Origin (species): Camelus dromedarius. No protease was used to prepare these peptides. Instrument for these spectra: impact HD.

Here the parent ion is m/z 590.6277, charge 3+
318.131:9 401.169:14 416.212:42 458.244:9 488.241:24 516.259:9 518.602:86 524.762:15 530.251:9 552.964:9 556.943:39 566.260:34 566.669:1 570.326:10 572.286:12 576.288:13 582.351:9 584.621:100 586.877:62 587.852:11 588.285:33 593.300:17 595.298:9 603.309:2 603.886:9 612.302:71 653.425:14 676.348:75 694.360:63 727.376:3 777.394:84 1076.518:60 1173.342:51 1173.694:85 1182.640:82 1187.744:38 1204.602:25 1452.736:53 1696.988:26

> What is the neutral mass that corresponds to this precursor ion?
The calculation (m/z − 1.00728) × 3 returns 1768.861 Da.

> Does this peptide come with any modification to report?
Negative.

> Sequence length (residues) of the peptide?
15 residues long.

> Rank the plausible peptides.
TDTTKFTGSHKERFD
Probability: 99%
Not ruled out: nothing close

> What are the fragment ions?
318.131 [b3]; 401.169 [b4-H2O]; 416.212 [y6++]; 488.241 [y8++]; 518.602 [y13+++]; 530.251 [b5-NH3]; 556.943 [y14+++]; 566.260 [y4]; 584.621 [p-H2O+++]; 612.302 [y10++]; 676.348 [y11++]; 694.360 [b6]; 777.394 [y13++]; 1076.518 [b10]; 1204.602 [b11]; 1452.736 [y12]